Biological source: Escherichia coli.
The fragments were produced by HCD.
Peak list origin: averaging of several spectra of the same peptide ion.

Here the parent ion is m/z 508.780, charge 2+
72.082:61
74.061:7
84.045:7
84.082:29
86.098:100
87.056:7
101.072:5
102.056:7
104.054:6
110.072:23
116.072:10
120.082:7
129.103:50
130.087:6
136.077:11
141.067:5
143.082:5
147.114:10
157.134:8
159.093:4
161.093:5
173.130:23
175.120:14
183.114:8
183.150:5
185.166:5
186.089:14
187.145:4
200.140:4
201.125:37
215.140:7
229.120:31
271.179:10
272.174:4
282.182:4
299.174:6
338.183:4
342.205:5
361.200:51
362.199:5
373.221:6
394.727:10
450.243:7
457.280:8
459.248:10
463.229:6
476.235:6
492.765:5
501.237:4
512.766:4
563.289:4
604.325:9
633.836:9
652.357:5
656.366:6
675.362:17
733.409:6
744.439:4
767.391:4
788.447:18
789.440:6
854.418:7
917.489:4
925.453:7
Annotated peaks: immonium V at 72.082, immonium E-H2O at 84.045, immonium K-NH3 at 84.082, immonium L/I at 86.098, immonium E at 102.056, immonium W at 159.093, y1 at 175.120, int AK at 200.140, a2 at 201.125, b2 at 229.120, y5^2 at 338.183, b3 at 342.205, y2 at 361.200, y2+i at 362.199, y6^2 at 394.727, y7-H2O^2 at 450.243, y7^2 at 459.248, y4 at 604.325, b6 at 656.366, y5 at 675.362, y6 at 788.447, y6+i at 789.440, y7 at 917.489
Best match: VELAKDWR (prob. 0.99)
PTMs: none; Elemental formula: C46H73N13O13; Organism: Escherichia coli; Order not shown by the fragments: K5-D6